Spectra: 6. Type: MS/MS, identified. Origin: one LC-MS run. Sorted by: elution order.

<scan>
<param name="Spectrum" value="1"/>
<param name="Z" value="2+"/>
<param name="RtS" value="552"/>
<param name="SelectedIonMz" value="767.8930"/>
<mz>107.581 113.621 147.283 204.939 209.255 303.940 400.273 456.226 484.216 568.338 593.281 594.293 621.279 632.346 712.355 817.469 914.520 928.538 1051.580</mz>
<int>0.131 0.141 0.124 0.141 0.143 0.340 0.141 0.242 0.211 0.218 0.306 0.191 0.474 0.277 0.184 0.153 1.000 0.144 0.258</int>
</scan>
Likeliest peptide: TSASHHPGKPLSGMK
ID confidence: fairly high
Mods: none
Bond coverage: 4 of 14
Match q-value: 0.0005
Annotation: a5 = 456.23, b5 = 484.22, a6 = 593.28, b6 = 621.28, y6 = 632.35, y8 = 817.47, y9 = 914.52, y10 = 1051.58

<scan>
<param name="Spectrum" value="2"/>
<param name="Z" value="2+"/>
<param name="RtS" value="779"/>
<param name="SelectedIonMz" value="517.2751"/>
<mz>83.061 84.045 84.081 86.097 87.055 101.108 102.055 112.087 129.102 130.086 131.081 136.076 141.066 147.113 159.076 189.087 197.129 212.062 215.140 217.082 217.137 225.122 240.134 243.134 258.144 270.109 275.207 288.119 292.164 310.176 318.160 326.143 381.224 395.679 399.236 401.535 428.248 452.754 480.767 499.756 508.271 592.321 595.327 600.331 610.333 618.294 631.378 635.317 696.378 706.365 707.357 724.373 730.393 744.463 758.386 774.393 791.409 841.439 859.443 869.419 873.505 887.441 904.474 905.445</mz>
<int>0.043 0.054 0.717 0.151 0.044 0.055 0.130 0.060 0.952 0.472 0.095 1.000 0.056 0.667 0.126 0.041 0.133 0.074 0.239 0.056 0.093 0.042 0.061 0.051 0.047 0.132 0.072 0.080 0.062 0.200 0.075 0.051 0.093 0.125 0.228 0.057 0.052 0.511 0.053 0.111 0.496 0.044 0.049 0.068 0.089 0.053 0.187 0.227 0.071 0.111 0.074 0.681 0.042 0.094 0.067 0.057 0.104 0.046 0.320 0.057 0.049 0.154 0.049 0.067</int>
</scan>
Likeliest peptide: EIRPGGNYK
ID confidence: high
Mods: none
Bond coverage: 6 of 8
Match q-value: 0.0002
Annotation: imm(E-H2O) = 84.05, imm(K-NH3) = 84.08, imm(L/I) = 86.10, imm(N) = 87.06, imm(K) = 101.11, a1 = 102.06, imm(R-NH3) = 112.09, y1-H2O = 129.10, y1-NH3 = 130.09, imm(Y) = 136.08, y1 = 147.11, a2 = 215.14, b2-H2O = 225.12, b4-NH3^2+ = 240.13, b2 = 243.13, y2-H2O = 292.16, y2 = 310.18, y6^2+ = 318.16, b3-H2O = 381.22, b3 = 399.24, y8^2+ = 452.75, parent-H2O^2+ = 508.27, b6-H2O = 592.32, b6 = 610.33, y6-NH3 = 618.29, y6 = 635.32, a7 = 696.38, b7-H2O = 706.37, b7-NH3 = 707.36, b7 = 724.37, y7-NH3 = 774.39, y7 = 791.41, a8 = 859.44, b8-H2O = 869.42, b8 = 887.44

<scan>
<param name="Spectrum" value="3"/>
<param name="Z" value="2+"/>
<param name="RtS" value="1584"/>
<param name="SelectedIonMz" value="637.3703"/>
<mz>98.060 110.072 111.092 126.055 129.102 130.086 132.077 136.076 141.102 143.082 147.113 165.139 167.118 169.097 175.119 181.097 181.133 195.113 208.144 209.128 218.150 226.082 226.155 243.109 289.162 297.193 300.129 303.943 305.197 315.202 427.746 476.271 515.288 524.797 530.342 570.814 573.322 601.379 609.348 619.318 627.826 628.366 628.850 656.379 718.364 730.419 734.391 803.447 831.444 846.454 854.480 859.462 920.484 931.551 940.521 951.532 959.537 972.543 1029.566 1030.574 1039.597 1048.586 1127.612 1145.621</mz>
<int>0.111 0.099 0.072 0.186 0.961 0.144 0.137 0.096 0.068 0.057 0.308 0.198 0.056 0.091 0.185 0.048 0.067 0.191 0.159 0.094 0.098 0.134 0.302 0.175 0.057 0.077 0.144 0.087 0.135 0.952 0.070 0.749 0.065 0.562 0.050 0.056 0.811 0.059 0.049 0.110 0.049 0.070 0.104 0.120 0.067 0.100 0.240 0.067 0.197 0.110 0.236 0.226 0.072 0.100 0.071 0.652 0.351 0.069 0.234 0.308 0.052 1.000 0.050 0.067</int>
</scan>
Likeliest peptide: KPPPPTPMIPAK
ID confidence: high
Mods: none
Bond coverage: 9 of 11
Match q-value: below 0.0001
Annotation: y1-H2O = 129.10, y1-NH3 = 130.09, internal-PA-CO = 141.10, y1 = 147.11, internal-PP-CO = 167.12, internal-PA = 169.10, internal-PP = 195.11, b2-H2O = 208.14, b2-NH3 = 209.13, y2 = 218.15, b2 = 226.16, y3-H2O = 297.19, b3-H2O = 305.20, y3 = 315.20, y8^2+ = 427.75, y9^2+ = 476.27, y10^2+ = 524.80, y11^2+ = 573.32, parent-H2O^2+ = 628.37, y6 = 656.38, b8 = 846.45, y8 = 854.48, y9 = 951.53, b9 = 959.54, y10-H2O = 1030.57, y10 = 1048.59

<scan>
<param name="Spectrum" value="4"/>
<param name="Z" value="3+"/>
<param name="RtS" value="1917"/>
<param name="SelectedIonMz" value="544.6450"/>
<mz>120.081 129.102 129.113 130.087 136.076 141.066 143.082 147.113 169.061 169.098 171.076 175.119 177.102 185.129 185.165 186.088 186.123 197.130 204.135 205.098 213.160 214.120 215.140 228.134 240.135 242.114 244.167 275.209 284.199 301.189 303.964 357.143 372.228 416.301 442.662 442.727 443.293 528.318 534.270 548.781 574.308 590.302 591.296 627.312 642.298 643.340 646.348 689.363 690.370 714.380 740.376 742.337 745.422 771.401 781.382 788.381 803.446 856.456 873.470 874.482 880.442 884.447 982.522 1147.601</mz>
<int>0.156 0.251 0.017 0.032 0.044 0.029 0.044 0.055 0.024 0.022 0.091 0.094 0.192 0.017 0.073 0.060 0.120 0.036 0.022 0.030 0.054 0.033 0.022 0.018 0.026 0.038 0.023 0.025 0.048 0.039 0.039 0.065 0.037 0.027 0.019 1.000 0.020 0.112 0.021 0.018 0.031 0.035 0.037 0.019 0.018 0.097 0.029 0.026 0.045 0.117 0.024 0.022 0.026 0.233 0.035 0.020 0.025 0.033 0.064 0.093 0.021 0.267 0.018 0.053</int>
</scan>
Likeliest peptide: TAKALRSLQFTNPGK
ID confidence: fairly high
Mods: none
Bond coverage: 5 of 14
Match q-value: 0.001
Annotation: imm(F) = 120.08, y1-H2O = 129.10, imm(R) = 129.11, y1-NH3 = 130.09, y1 = 147.11, y2-H2O = 186.12, y2 = 204.14, b3 = 301.19, b4 = 372.23, y10^2+ = 574.31, y10 = 1147.60

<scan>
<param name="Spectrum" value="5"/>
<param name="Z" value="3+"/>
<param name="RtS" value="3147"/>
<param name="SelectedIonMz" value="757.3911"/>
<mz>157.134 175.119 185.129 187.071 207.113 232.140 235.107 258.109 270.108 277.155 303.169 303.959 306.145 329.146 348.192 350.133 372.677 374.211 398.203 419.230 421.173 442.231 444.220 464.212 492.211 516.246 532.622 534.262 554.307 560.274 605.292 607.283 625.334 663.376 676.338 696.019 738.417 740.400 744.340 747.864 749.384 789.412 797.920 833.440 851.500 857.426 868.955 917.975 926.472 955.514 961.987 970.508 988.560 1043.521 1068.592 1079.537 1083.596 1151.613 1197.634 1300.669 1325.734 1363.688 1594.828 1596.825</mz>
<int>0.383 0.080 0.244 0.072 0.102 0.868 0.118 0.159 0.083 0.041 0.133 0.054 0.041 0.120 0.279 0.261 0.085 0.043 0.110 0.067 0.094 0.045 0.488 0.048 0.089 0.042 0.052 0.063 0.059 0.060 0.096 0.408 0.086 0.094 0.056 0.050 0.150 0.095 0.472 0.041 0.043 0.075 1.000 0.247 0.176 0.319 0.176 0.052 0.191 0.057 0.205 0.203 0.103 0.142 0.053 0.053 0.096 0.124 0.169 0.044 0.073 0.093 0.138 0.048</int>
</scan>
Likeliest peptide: ALYADAAPGDKNLLLHYPDGR
ID confidence: high
Mods: none
Bond coverage: 16 of 20
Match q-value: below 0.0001
Annotation: a2 = 157.13, y1 = 175.12, b2 = 185.13, internal-AD = 187.07, internal-YA-CO = 207.11, y2 = 232.14, internal-YA = 235.11, internal-ADA = 258.11, internal-PGD = 270.11, internal-LY = 277.16, internal-ADAA = 329.15, b3 = 348.19, internal-YAD = 350.13, y6^2+ = 372.68, internal-PGDK = 398.20, b4 = 419.23, internal-YADA = 421.17, y4 = 444.22, b5-H2O = 516.25, b5 = 534.26, b6 = 605.29, y5 = 607.28, internal-PGDKNL = 625.33, y11^2+ = 663.38, y19^3+ = 696.02, y6 = 744.34, y14-NH3^2+ = 789.41, y14^2+ = 797.92, y15^2+ = 833.44, y7 = 857.43, y16^2+ = 868.96, y17^2+ = 926.47, y18^2+ = 961.99, y8 = 970.51, y19^2+ = 1043.52, y9 = 1083.60, y10 = 1197.63, y11 = 1325.73, y14 = 1594.83

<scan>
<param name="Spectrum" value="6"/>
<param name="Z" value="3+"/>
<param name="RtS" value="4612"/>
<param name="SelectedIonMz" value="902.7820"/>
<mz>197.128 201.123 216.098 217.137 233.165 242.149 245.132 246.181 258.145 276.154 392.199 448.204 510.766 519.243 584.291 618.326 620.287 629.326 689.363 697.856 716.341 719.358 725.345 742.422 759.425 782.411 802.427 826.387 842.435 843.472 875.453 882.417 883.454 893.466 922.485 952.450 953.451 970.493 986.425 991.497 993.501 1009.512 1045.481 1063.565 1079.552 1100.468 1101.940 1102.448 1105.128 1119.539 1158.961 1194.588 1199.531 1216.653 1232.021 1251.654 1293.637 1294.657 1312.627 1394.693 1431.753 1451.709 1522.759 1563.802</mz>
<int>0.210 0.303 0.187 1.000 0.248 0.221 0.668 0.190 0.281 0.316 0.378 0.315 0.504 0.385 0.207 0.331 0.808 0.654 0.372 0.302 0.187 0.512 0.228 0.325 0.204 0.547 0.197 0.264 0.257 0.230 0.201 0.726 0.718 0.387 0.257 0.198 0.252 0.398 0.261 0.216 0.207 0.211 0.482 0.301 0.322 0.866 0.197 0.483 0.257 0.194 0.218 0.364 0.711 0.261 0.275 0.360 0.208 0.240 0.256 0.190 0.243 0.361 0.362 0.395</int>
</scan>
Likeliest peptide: TSDKTILYSVANTLVNC[+57.0215]TNSYDVK
ID confidence: fairly high
Mods: carbamidomethylation on C17
Bond coverage: 10 of 23
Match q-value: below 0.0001
Annotation: y2 = 246.18, internal-SVA = 258.15, b13^2+ = 697.86, y6 = 725.35, b7 = 759.43, y7 = 826.39, b8 = 922.49, y8 = 986.43, b18^2+ = 991.50, b9 = 1009.51, y9 = 1100.47, y10 = 1199.53, y11 = 1312.63, b13 = 1394.69

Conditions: Species: Mus musculus. The protease here was trypsin. How were the spectra acquired? On Q Exactive HF, using HCD.